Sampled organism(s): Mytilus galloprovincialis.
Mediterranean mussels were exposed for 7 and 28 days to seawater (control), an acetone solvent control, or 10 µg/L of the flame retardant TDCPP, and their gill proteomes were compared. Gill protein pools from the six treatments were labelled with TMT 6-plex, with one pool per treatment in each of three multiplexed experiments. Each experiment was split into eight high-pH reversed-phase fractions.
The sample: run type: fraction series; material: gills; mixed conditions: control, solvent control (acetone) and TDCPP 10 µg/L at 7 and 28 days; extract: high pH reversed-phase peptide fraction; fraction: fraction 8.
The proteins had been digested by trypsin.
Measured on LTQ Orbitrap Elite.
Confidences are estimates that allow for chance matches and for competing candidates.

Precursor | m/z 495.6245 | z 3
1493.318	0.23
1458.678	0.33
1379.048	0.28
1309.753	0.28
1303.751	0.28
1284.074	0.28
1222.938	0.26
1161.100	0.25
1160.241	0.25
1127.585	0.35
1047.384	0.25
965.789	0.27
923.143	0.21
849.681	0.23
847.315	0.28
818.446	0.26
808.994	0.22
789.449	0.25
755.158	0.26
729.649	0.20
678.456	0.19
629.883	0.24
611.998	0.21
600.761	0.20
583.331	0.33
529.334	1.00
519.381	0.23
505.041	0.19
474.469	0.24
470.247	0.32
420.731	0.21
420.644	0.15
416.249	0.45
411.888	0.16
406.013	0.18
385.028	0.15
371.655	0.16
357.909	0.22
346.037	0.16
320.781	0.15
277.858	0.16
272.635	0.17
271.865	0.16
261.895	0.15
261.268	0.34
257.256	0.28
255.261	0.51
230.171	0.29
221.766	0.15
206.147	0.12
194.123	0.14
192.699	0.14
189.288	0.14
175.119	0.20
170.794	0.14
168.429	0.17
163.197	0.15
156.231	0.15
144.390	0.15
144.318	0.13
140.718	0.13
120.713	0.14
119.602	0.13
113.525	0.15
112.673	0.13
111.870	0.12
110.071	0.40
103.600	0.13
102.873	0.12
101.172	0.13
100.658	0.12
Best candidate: (+229.16)-WLPYLLHSAR (high, 99%)
PTMs: a TMT 6/10/11-plex tag on the N-terminus
Elemental formula: C69[13C]4H110N17[15N]O15
Mass error: +0.9 ppm
Intensity explained: 20%
Cleavages seen: 6 of 9
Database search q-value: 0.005
Organism: Mytilus galloprovincialis
Measured neutral mass: 1483.852 Da
Annotation: {"529.334": "b2", "416.249": "b1", "110.071": "imm H", "583.331": "y5", "470.247": "y4", "230.171": "intact tag", "789.449": "b4", "175.119": "y1"}